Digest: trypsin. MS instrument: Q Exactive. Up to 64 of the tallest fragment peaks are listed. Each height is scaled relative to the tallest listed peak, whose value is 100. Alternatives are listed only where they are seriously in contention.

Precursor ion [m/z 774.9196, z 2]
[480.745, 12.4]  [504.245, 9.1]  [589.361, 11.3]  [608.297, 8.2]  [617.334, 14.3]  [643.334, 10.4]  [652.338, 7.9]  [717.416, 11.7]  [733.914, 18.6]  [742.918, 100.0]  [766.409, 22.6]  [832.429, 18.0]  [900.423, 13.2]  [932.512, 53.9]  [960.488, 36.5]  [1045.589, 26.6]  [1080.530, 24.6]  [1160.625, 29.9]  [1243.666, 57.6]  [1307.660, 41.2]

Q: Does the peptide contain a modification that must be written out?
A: Yes. What should be reported: oxidation on M3.

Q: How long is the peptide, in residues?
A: The peptide has 13 residues.

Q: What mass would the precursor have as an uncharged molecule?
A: 1547.825 Da, where the mass equals 2 times (m/z − 1.00728).

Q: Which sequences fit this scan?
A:
1. KLM[Oxidation]DISQQLETVK	0.99

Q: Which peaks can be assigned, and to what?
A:
1243.67: y11-CH4SO
932.51: y8
1307.66: y11
960.49: b8
1160.63: y10
1045.59: y9
766.41: precursor-NH3²⁺
832.43: b7
617.33: b5
480.75: b8²⁺
717.42: y6
589.36: y5
643.33: b11-H2O²⁺
504.25: b4
652.34: b11²⁺

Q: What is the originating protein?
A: Long chain acyl-CoA synthetase 9, chloroplastic (LACS9, Q9CAP8), residues 191 to 203 (shared; other genes: 1).